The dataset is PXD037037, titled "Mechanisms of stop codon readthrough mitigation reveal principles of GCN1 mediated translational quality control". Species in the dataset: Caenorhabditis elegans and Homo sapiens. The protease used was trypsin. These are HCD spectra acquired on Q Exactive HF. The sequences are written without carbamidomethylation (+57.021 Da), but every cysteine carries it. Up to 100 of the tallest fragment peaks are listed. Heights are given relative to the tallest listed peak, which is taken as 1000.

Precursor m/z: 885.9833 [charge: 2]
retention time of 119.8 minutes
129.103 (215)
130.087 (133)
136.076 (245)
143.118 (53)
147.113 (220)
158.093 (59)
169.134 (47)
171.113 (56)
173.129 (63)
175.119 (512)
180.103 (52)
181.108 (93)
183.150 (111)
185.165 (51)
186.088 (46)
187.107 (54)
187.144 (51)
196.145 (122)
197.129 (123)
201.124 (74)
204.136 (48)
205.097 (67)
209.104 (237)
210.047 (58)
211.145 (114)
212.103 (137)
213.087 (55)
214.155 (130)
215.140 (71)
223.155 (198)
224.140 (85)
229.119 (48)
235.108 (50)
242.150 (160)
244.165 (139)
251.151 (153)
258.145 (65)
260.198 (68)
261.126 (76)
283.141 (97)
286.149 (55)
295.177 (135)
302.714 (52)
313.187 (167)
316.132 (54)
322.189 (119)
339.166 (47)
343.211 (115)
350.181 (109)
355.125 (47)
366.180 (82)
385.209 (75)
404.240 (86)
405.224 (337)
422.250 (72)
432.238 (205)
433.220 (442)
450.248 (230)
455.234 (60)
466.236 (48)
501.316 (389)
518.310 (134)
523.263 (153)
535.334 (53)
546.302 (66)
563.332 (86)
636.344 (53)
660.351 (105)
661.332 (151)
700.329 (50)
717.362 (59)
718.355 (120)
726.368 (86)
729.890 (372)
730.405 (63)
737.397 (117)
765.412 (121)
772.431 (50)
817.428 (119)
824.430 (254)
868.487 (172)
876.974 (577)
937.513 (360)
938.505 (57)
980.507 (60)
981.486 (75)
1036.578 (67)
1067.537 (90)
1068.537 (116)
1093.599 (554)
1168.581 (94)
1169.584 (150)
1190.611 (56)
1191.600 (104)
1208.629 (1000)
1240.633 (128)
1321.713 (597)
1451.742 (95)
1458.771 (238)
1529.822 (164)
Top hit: QLAHIDGVLSTIGYQR (99%)
Mods: none
Elemental formula: C78H127N23O24
Calculated mass: 1769.9424 Da
Precursor mass error: +5.4 ppm
Share of listed intensity explained: 68%
Backbone bonds with an ion: 13 of 15
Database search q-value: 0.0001
Species: Caenorhabditis elegans
Order not fixed by the main ion series: Q1-L2, Y14-Q15
Peak annotations:
y11	1208.629
y12	1321.713
precursor-H2O²⁺	876.974
y10	1093.599
y1	175.119
b4-NH3	433.220
y13²⁺	729.890
y8	937.513
y7	824.430
Imm-Y	136.076
y13	1458.771
internal AH	209.104
b4	450.248
b4-H2O	432.238
internal HI-CO	223.155
b3	313.187
y14	1529.822
b2	242.150
internal HI	251.151
y4	523.263
b6-NH3	661.332
b3-H2O	295.177
a2	214.155
internal TI-H2O	197.129
y14²⁺	765.412
b7-NH3	718.355
b8-NH3	817.428
internal LAH	322.189
y6	737.397
b6-H2O	660.351
y11-NH3	1191.600
b14-NH3	1451.742
internal AH-CO	181.108
b5	563.332
b2-H2O	224.140
internal HID	366.180
internal IDGV	385.209
internal LS	201.124
a4	422.250
internal TI	215.140
y9	1036.578
b5-NH3	546.302
internal LS-CO	173.129
b7-H2O	717.362
y1-NH3	158.093
y11-H2O	1190.611
internal IG	171.113
y2-NH3	286.149
y5	636.344
a5	535.334
internal IG-CO	143.118
internal TI-CO	187.144
y3	466.236
internal ID	229.119